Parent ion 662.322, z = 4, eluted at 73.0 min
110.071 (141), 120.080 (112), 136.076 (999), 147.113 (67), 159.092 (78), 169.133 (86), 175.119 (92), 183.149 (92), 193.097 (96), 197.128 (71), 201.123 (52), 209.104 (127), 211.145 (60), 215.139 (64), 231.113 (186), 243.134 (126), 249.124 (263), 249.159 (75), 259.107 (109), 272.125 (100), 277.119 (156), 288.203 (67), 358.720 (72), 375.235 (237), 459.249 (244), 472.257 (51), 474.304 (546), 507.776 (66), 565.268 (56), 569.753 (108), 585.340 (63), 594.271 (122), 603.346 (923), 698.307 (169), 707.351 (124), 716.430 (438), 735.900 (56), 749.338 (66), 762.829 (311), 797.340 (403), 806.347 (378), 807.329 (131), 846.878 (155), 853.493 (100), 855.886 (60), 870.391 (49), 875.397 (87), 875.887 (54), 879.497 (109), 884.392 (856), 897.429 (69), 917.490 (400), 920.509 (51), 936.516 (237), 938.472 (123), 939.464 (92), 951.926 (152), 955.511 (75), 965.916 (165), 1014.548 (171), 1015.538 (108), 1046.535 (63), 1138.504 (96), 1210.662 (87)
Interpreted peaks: y1 +R = 175.119, y2 +L = 288.203, y3 +S = 375.235, y4 +V = 474.304, y5 +E = 603.346, y6 +L = 716.430, y6++ = 358.720, y7 +Y = 879.497, y8 +G = 936.516, b2 +HA = 209.104, b5 +LDQ = 565.268, b10 = 1138.504, b10++ = 569.753, b12++ +WA = 698.307, b13++ +E = 762.829, b14++ +S = 806.347, b15++ +V = 855.886, b16++ +G = 884.392, b17++ +Y = 965.916, y5-H2O = 585.340, b14-H2O++ = 797.340, b15-H2O++ = 846.878, b16-H2O++ = 875.397, b16-NH3++ = 875.887, internal SL = 201.123, internal LE-CO = 215.139, internal LE = 243.134, imm. H = 110.071, imm. Y = 136.076, imm. W = 159.092
Candidates, best first: {"HALDQYSGEHWAESVGYLEVSLR": 0.99}
Formula: C118H172N32O38 | Matched intensity: 65% | Bond coverage: 14 of 22 | Protein: Cartilage-associated protein (Crtap, Q9CYD3) | Position in protein: 49-71 | Species: Mus musculus | Measured neutral mass: 2645.259 Da | Residues whose order the peaks leave open: H1-A2, L3-Q5, Y6-H10, W11-A12
Another precursor seems to contribute: EFEPLLNWM(ox)K/2 at m/z 661.83, with y1 = 147.113, b2 = 277.119, y4 = 594.271, y5 = 707.351, y7 = 917.490, y8 = 1046.535

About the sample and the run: The sample was sourced from Mus musculus. Proteins were proteolysed with trypsin. Acquisition: HCD on Orbitrap Exploris 480.